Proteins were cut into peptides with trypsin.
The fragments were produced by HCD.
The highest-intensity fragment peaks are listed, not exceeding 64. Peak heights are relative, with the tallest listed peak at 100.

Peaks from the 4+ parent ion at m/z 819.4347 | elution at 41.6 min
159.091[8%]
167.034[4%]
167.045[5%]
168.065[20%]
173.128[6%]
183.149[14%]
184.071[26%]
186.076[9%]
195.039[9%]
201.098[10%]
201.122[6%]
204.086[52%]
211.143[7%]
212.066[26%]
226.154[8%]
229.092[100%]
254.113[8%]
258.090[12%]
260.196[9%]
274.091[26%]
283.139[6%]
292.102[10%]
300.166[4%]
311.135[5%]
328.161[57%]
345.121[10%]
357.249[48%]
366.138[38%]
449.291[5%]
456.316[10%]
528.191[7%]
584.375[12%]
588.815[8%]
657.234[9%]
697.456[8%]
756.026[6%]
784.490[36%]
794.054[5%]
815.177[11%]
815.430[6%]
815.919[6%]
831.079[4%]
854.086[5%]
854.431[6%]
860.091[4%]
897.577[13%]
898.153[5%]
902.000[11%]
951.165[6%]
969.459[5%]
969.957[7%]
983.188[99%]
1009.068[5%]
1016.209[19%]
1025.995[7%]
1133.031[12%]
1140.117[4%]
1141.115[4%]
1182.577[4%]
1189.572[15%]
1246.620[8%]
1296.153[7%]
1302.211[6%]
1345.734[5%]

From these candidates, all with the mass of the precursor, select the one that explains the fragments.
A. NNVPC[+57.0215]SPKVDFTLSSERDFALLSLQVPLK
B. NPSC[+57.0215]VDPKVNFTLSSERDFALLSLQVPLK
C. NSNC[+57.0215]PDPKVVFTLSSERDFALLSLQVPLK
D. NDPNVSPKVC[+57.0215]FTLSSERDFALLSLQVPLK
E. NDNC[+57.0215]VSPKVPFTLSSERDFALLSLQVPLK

Pick A, NNVPC[+57.0215]SPKVDFTLSSERDFALLSLQVPLK.

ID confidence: near certain
Peak identities: 173.128 -> LS-28 internal, 183.149 -> PL-28 internal, 201.098 -> a2, 201.122 -> LS internal, 211.143 -> PL internal, 212.066 -> b2-17, 226.154 -> PK internal, 229.092 -> b2, 258.090 -> PC[+57.0215] internal, 260.196 -> y2, 300.166 -> a3, 311.135 -> b3-17, 328.161 -> b3, 345.121 -> PC[+57.0215]S internal, 357.249 -> y3, 449.291 -> y8(2+), 456.316 -> y4, 584.375 -> y5, 697.456 -> y6, 784.490 -> y7, 815.177 -> p-17(4+), 815.430 -> p-17(4+) 13C, 831.079 -> b22(3+), 860.091 -> b23(3+), 897.577 -> y8, 902.000 -> y16(2+), 983.188 -> y26(3+), 1009.068 -> y18(2+), 1016.209 -> y27(3+), 1133.031 -> b20(2+), 1140.117 -> y20(2+), 1189.572 -> b21(2+), 1302.211 -> y23(2+), 1345.734 -> y24(2+)